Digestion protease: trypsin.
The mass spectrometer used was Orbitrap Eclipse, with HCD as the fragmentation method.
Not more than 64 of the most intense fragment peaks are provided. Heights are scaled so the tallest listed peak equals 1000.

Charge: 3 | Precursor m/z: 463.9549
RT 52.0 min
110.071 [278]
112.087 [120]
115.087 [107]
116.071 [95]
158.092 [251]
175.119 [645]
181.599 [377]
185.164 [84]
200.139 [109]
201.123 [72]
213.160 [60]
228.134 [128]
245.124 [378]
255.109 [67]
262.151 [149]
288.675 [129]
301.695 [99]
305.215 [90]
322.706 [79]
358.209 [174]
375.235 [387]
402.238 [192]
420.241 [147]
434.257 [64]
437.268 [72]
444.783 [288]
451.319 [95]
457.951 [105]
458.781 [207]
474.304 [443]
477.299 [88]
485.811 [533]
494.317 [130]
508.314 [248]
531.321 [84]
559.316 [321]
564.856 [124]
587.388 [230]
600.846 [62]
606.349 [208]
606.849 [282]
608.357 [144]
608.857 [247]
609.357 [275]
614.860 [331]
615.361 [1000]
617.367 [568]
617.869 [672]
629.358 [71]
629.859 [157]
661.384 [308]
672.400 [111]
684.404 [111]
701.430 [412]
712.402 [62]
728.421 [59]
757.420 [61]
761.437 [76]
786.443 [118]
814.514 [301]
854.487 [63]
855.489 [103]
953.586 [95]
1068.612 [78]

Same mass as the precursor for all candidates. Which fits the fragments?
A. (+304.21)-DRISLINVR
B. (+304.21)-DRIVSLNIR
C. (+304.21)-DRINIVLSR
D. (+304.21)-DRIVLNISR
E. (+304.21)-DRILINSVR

Option C, (+304.21)-DRINIVLSR.

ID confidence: very strong, 99%
What each peak is: 112.087 [immonium R-NH3] | 158.092 [y1-NH3] | 175.119 [y1] | 185.164 [int. IV-CO] | 200.139 [int. IN-CO] | 201.123 [int. LS] | 213.160 [int. IV] | 228.134 [int. IN] | 245.124 [y2-NH3] | 262.151 [y2] | 288.675 [b2 2+] | 305.215 [cleaved tag] | 358.209 [y3-NH3] | 375.235 [y3] | 402.238 [b4 2+] | 420.241 [b1] | 457.951 [precursor-H2O 3+] | 458.781 [b5 2+] | 474.304 [y4] | 477.299 [y8-NH3 2+] | 485.811 [y8 2+] | 508.314 [b6 2+] | 559.316 [b2-NH3] | 564.856 [b7 2+] | 587.388 [y5] | 672.400 [b3-NH3] | 684.404 [y6-NH3] | 701.430 [y6] | 786.443 [b4-NH3] | 814.514 [y7] | 953.586 [y8-NH3]